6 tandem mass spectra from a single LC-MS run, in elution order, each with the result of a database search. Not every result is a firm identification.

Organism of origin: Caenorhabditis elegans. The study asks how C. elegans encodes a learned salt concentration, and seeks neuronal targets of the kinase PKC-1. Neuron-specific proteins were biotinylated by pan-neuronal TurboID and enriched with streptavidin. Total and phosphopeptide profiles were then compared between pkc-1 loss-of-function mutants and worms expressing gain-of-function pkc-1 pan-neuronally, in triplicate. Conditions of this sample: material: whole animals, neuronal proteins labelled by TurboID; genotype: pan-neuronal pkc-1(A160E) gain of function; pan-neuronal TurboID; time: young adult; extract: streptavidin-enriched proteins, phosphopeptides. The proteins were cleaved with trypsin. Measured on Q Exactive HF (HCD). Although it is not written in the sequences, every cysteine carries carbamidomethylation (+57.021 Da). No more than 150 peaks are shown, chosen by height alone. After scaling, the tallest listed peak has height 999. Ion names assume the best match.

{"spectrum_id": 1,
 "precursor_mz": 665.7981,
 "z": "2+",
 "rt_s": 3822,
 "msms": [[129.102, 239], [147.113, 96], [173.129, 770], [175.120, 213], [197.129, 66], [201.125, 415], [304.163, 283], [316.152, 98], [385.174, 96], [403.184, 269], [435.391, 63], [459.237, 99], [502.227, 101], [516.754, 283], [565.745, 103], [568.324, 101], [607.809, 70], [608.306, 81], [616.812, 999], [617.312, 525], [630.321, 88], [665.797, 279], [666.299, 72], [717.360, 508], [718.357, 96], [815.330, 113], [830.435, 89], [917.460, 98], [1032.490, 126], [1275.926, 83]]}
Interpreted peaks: 616.81 (precursor-H3PO4²⁺) | 173.13 (a(2)) | 617.31 (precursor-H3PO4²⁺ 13C) | 717.36 (y(6)-H3PO4) | 201.13 (b(2)) | 516.75 (y(9)-H3PO4²⁺) | 304.16 (y(2)) | 665.80 (precursor²⁺) | 403.18 (b(4)) | 175.12 (y(1)) | 815.33 (y(6)) | 565.75 (y(9)²⁺) | 502.23 (y(4)-H3PO4) | 459.24 (y(8)-H3PO4²⁺) | 316.15 (b(3)) | 385.17 (b(4)-H2O) | 718.36 (y(6)-H3PO4 13C) | 830.44 (y(7)-H3PO4) | 630.32 (y(5)-H3PO4) | 666.30 (precursor²⁺ 13C)
Peptide call: SLDSISKS[+79.9663]EER
Confidence: almost certain
Next best: none

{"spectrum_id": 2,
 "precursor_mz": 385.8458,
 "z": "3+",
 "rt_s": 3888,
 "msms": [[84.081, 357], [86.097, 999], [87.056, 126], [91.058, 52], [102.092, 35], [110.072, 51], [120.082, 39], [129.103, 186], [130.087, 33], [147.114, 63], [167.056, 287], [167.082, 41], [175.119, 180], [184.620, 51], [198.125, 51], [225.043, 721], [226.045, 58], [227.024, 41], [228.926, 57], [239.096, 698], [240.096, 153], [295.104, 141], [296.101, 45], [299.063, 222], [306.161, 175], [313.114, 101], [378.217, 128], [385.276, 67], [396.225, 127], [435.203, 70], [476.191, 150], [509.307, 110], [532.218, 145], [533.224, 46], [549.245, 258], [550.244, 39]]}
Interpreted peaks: 86.10 (L/I immonium) | 84.08 (K-NH3 immonium) | 549.25 (y(4)) | 175.12 (y(1)) | 306.16 (y(2)) | 476.19 (b(4)-H2O) | 532.22 (y(4)-NH3) | 396.23 (b(4)-H3PO4) | 87.06 (N immonium) | 509.31 (b(5)-H3PO4) | 435.20 (y(3)) | 198.13 (b(2)-H3PO4) | 533.22 (y(4)-NH3 13C) | 296.10 (b(2)) | 550.24 (y(4) 13C)
Peptide call: KS[+79.9663]PTLNEMR
Confidence: almost certain
Next best: none

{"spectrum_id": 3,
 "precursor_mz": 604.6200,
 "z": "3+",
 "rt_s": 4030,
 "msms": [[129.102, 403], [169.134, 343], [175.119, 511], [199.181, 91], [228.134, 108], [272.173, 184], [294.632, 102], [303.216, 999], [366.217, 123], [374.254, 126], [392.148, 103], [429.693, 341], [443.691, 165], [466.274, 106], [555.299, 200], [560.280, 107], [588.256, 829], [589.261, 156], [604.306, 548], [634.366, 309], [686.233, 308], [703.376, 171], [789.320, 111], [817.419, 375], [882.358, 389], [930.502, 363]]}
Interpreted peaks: 303.22 (y(2)) | 588.26 (b(5)-H3PO4) | 175.12 (y(1)) | 882.36 (b(7)) | 817.42 (y(7)) | 930.50 (y(8)) | 686.23 (b(5)) | 555.30 (y(10)-NH3²⁺) | 703.38 (y(6)) | 589.26 (b(5)-H3PO4 13C) | 228.13 (int. LN) | 392.15 (b(6)²⁺) | 294.63 (b(5)-H3PO4²⁺)
Peptide call: RSM[+15.9949]S[+79.9663]QPVLNVEGDKR
Confidence: about even
Next best: RS[+79.9663]M[+15.9949]SQPVLNVEGDKR, about even
The doubt is over which residue is modified.

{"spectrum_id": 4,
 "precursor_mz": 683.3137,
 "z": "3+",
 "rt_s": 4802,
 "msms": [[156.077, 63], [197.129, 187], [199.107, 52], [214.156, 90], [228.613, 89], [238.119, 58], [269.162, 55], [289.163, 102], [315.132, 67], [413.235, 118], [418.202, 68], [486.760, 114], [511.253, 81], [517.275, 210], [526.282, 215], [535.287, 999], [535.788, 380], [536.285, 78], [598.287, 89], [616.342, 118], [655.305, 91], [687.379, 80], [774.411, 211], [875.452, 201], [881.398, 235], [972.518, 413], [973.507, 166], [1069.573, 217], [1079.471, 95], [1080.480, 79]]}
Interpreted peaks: 535.29 (y(10)²⁺) | 972.52 (y(9)) | 535.79 (y(10)²⁺ 13C) | 881.40 (b(10)-H3PO4) | 1069.57 (y(10)) | 526.28 (y(10)-H2O²⁺) | 774.41 (y(7)) | 517.28 (y(4)) | 875.45 (y(8)) | 197.13 (int. PV) | 616.34 (y(5)) | 486.76 (y(9)²⁺) | 289.16 (y(2)) | 655.31 (b(8)-H3PO4) | 598.29 (b(7)-H3PO4) | 511.25 (b(6)-H3PO4) | 687.38 (y(6)) | 536.29 (y(10)²⁺ 13C2) | 418.20 (y(3)) | 315.13 (b(4)-H3PO4) | 199.11 (int. PT)
Peptide call: SSAS[+79.9663]PVSGPEPPTSAVVENR
Confidence: about even
Next best: S[+79.9663]SASPVSGPEPPTSAVVENR, less likely; SS[+79.9663]ASPVSGPEPPTSAVVENR, less likely
The doubt is over which residue is modified.

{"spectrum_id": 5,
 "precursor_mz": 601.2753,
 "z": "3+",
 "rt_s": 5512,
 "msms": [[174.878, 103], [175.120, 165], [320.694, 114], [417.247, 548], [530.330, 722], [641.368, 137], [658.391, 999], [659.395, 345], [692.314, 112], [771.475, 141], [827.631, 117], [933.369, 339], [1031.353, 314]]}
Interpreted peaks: 658.39 (y(5)) | 530.33 (y(4)) | 417.25 (y(3)) | 659.40 (y(5) 13C) | 933.37 (b(9)-H3PO4) | 1031.35 (b(9)) | 175.12 (y(1)) | 771.48 (y(6)) | 641.37 (y(5)-NH3) | 320.69 (y(5)-H2O²⁺)
Peptide call: DGS[+79.9663]PDHVDQIQIIER
Confidence: highly likely
Next best: none

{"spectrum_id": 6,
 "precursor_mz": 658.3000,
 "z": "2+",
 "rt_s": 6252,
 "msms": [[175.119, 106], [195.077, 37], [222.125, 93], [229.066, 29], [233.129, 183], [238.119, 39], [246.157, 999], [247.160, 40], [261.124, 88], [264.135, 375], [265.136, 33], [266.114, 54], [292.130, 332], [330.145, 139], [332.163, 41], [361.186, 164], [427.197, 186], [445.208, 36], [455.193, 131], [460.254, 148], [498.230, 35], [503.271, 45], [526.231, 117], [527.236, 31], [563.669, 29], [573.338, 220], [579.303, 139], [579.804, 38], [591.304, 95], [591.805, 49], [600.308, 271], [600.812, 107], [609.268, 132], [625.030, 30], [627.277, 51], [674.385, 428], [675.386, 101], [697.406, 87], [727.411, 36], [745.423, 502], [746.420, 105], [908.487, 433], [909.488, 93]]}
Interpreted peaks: 246.16 (y(2)) | 745.42 (y(7)) | 908.49 (y(8)) | 674.39 (y(6)) | 573.34 (y(5)) | 233.13 (int. PY-CO) | 361.19 (y(3)) | 460.25 (y(4)) | 175.12 (y(1)) | 746.42 (y(7) 13C) | 675.39 (y(6) 13C) | 909.49 (y(8) 13C) | 261.12 (int. PY) | 503.27 (y(9)²⁺) | 332.16 (int. PYA) | 247.16 (y(2) 13C) | 727.41 (y(7)-H2O)
Peptide call: [+42.0106]-TS[+79.9663]PYATIVDAR
Confidence: highly likely
Next best: [+42.0106]-T[+79.9663]SPYATIVDAR, less likely
The doubt is over which residue is modified.